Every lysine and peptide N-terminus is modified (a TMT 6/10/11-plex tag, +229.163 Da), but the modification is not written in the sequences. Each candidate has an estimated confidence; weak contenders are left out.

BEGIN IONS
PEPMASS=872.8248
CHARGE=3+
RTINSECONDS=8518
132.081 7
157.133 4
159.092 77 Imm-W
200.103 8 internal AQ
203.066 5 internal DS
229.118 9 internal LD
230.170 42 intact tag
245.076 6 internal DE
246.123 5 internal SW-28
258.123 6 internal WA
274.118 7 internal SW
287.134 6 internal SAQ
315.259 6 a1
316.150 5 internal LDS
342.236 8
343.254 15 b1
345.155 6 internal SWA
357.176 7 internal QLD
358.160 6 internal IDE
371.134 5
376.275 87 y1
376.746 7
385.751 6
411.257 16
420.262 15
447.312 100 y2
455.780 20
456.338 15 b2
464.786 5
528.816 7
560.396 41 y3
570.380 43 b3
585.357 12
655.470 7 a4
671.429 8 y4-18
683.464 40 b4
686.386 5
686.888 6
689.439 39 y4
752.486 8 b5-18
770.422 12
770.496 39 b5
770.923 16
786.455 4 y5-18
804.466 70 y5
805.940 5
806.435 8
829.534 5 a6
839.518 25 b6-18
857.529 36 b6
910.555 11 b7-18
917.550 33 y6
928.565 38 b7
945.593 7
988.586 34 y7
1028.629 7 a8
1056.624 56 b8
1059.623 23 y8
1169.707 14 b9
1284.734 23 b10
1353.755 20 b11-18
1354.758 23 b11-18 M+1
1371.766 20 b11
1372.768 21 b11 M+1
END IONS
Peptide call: LLNLSSAQLDSWAAIDELAK
Confidence in the match: confident, 99%
Molecular formula: C112[13C]8H196N26[15N]2O36 | Theoretical neutral mass: 2615.4576 Da | Mass error: -1.9 ppm | Share of listed intensity explained: 87% | Cleavages seen: 19 of 19 | Precursor neutral mass: 2615.453 Da

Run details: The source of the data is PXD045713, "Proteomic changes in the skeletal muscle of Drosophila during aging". organism=Drosophila melanogaster. Proteins were digested with trypsin. The fragmentation method was HCD, and the measurements were made on Orbitrap Fusion.